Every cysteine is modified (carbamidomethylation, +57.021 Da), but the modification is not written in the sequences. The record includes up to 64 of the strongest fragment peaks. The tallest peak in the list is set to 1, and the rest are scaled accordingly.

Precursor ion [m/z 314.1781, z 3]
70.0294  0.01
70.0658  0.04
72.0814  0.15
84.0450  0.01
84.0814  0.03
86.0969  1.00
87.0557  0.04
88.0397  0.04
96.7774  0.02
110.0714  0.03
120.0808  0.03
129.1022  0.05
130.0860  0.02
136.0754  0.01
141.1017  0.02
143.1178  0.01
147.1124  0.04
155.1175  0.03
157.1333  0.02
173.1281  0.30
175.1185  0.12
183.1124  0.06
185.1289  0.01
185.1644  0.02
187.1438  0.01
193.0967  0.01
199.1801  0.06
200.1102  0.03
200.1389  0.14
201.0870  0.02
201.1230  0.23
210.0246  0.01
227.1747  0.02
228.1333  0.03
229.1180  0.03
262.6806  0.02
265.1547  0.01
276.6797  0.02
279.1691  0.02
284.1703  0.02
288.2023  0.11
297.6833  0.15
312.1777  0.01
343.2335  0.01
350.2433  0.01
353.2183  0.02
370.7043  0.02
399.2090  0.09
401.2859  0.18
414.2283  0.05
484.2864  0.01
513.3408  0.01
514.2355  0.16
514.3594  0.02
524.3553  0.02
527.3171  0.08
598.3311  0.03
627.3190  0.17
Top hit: LSLLDSHR
How sure: 99%
Alternative assignments: -
Modified residues: none; Elemental formula: C40H69N13O13; Theoretical neutral mass: 939.5138 Da; Precursor error: -1.4 ppm; Matched intensity: 60%; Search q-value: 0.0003; Neutral mass: 939.512 Da; Stretches of unproven order: L1-S2
Annotation:
175.1185  y1
312.1777  y2
399.2090  y3
200.1102  y3^2
514.2355  y4
627.3190  y5
370.7043  y6^2
201.1230  b2
183.1124  b2-H2O
173.1281  a2
199.1801  internal-LL-CO
227.1747  internal-LL
229.1180  internal-LD
86.0969  imm(L/I)
88.0397  imm(D)
110.0714  imm(H)

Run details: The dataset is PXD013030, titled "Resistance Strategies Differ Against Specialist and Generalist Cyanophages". Sample conditions: organism: Synechococcus; treatment: cyanophage infection. Cleavage enzyme: trypsin. Instrument: Q Exactive, HCD.